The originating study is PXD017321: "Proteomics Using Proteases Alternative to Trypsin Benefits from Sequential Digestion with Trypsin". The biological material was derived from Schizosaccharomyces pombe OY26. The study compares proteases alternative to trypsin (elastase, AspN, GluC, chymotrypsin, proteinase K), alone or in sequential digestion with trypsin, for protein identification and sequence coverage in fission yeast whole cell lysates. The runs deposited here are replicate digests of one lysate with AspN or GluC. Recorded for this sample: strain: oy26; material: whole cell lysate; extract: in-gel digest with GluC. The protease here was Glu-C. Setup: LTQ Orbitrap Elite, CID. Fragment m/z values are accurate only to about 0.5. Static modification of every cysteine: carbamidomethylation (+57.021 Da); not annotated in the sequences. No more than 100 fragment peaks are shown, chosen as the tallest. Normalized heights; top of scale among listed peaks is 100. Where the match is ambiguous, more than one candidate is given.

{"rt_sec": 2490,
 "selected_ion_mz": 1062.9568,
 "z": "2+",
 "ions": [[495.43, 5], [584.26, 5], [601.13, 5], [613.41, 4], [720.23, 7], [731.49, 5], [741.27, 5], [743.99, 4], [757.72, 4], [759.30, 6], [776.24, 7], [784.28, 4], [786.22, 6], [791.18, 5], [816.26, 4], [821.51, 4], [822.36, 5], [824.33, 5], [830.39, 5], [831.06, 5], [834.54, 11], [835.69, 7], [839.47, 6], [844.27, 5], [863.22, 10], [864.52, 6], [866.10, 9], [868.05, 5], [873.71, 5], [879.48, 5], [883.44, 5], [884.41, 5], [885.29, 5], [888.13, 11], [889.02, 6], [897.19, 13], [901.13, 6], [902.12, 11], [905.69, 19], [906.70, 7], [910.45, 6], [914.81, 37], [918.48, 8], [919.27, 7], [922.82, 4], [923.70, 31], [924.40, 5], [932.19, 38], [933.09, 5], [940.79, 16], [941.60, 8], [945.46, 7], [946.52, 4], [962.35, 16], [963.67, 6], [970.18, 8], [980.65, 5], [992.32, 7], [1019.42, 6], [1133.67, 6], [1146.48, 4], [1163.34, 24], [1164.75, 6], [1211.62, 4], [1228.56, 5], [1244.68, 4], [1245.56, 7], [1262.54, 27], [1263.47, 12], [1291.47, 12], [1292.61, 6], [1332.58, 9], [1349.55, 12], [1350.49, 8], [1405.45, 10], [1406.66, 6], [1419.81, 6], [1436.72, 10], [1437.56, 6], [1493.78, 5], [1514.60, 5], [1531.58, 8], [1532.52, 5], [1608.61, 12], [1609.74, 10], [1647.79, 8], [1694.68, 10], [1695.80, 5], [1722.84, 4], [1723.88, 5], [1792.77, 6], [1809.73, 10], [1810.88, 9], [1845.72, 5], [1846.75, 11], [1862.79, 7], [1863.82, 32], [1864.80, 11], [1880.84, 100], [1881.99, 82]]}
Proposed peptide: SVYKNQNQGNESSGDNSAPE 99%
Modifications: none
Elemental formula: C84H129N27O38
Calculated mass: 2123.8992 Da
Bonds covered: 12 of 19
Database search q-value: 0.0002
Protein match: Iron-sulfur cluster biogenesis chaperone, mitochondrial (ssc1, P22774)
Location: 651-670
Taxon: Schizosaccharomyces pombe
Fragment matches:
720.23  b6
759.30  y8-NH3
776.24  y8
816.26  b7-H2O
834.54  b7
835.69  b7 isotope
863.22  y9
905.69  b17++
940.79  b18++
945.46  b8-NH3
946.52  b8-NH3 isotope
962.35  b8
992.32  y10
1133.67  b10
1146.48  y12-NH3
1163.34  y12
1244.68  b11-H2O
1245.56  b11-NH3
1262.54  b11
1263.47  b11 isotope
1291.47  y13
1292.61  y13 isotope
1332.58  b12-NH3
1349.55  b12
1350.49  b12 isotope
1405.45  y14
1436.72  b13
1437.56  b13 isotope
1493.78  b14
1608.61  b15
1609.74  b15 isotope
1694.68  a16
1722.84  b16
1723.88  b16 isotope
1792.77  b17-NH3
1809.73  b17
1810.88  b17 isotope
1862.79  b18-H2O
1863.82  b18-NH3
1864.80  b18-NH3 isotope
1880.84  b18
1881.99  b18 isotope